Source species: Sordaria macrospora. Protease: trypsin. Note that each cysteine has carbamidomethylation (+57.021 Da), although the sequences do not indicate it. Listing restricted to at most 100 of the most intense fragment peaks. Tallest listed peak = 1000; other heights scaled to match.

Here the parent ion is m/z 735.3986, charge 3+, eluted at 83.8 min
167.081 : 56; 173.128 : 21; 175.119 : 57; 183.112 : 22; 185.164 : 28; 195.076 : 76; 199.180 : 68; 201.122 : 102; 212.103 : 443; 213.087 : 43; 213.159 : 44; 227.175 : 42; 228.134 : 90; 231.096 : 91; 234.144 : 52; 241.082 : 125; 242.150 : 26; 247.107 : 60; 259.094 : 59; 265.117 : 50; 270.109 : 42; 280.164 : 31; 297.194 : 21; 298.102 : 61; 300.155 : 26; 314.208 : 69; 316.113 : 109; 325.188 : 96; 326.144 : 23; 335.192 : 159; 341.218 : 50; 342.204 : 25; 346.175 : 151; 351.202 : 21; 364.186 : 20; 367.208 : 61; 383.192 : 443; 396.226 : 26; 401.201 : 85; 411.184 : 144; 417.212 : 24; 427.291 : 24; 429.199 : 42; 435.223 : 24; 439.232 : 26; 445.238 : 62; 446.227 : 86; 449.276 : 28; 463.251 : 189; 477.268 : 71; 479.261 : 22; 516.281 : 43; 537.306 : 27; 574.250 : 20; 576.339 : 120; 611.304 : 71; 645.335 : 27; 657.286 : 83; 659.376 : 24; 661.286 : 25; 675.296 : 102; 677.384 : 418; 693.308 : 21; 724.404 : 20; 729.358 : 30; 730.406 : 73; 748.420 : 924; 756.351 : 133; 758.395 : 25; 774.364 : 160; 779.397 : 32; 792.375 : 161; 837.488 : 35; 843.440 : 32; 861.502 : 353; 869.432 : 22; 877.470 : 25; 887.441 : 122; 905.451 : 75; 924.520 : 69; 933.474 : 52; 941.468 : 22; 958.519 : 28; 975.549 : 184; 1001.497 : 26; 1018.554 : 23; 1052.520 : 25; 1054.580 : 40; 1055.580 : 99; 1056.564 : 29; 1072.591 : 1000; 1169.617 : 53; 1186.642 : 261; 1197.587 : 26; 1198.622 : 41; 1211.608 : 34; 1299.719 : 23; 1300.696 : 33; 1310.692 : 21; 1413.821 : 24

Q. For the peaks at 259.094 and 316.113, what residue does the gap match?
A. Taking the difference yields 57.019, in agreement with glycine (G), residue mass 57.021.

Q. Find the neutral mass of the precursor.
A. By the relation M = (m/z − 1.00728) × 3, M is 2203.174 Da.

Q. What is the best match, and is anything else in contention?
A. EEGIYTVLINPNIATIQTSK (prob. 0.99)

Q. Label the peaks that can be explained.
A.
173.128  int TV-CO
183.112  int TV-H2O
185.164  int VL-CO
199.180  int LI-CO
201.122  int TV
212.103  int NP
213.159  int VL
227.175  int LI
228.134  int IN
231.096  a2
234.144  y2
241.082  b2-H2O
242.150  int IQ
247.107  int YT-H2O
259.094  b2
265.117  int YT
298.102  b3-H2O
300.155  int EGI
314.208  int TVL
316.113  b3
325.188  int INP
326.144  int NPN
335.192  y3
341.218  int LIN
346.175  int YTV-H2O
364.186  int YTV
396.226  int PNIA
401.201  a4
411.184  b4-H2O
427.291  int TVLI
429.199  b4
435.223  int GIYT
439.232  int INPN
445.238  y4-H2O
446.227  y4-NH3
463.251  y4
477.268  int IYTV
574.250  b5-H2O
576.339  y5
659.376  y6-H2O
675.296  b6-H2O
677.384  y6
693.308  b6
730.406  y7-H2O
748.420  y7
774.364  b7-H2O
792.375  b7
861.502  y8
877.470  a8
887.441  b8-H2O
905.451  b8
958.519  y9-NH3
975.549  y9
1018.554  b9
1054.580  y10-H2O
1055.580  y10-NH3
1072.591  y10
1169.617  y11-NH3
1186.642  y11
1299.719  y12

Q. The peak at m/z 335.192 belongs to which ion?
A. It is y3 at m/z 335.192: the last 3 residues (TSK), charge 1+.

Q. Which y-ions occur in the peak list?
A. y2, y3, y4, y5, y6, y7, y8, y9, y10, y11 and y12.